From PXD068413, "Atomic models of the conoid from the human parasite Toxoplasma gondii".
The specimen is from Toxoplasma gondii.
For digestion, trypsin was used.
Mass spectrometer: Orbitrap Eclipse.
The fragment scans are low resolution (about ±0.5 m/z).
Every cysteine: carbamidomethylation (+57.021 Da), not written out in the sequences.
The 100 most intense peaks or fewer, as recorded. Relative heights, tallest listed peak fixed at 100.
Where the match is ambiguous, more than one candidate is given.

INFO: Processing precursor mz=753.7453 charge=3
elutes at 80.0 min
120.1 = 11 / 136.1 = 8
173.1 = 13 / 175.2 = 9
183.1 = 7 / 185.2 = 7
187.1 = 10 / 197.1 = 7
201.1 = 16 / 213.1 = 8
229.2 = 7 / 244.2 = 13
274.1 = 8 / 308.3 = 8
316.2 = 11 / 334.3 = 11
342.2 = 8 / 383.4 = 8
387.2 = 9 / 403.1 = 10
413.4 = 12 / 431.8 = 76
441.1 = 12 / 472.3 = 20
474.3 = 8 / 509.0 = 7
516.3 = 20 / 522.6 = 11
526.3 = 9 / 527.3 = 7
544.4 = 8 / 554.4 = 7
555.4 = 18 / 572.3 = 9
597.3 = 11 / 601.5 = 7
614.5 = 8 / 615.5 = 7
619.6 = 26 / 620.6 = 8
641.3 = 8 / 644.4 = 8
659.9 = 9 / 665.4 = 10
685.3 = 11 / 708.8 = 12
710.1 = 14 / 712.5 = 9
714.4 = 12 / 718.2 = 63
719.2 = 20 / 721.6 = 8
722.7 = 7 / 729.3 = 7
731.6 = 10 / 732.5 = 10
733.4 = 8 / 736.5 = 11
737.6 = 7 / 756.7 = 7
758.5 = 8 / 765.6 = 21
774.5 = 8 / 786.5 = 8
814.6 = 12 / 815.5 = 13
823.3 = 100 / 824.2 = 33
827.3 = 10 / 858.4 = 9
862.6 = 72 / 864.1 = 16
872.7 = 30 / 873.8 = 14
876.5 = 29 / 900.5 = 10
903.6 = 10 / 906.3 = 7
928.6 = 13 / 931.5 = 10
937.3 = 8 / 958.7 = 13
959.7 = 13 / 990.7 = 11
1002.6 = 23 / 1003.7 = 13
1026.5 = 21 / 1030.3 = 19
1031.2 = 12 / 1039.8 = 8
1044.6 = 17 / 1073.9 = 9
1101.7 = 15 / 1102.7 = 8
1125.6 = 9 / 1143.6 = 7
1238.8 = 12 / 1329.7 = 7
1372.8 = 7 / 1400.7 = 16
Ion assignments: y1 175.2, y4 472.3, y8 931.5, y9 1002.6, y10 1101.7, y11 1238.8, y13^2 718.2, y14^2 774.5, y15^2 823.3, y16^2 872.7, y17^2 937.3, y19^2 1030.3, y20^2 1073.9, b2 201.1, b4 387.2, b5 516.3, b7 712.5, b13^2 665.4, y2-H2O 244.2, y5-NH3 554.4, b2-H2O 183.1, b6-H2O 597.3, b15-H2O^2 786.5, b19-H2O^2 990.7, a2 173.1, y9 isotope 1003.7, y10 isotope 1102.7
Candidates, best first:
1. LSGEEVPLPVHVACTVVPLSR (99%)
PTMs: only the fixed ones
Chemical formula: C100H167N27O30S
Mass error: +2.1 ppm
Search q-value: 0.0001
Precursor neutral mass: 2258.214 Da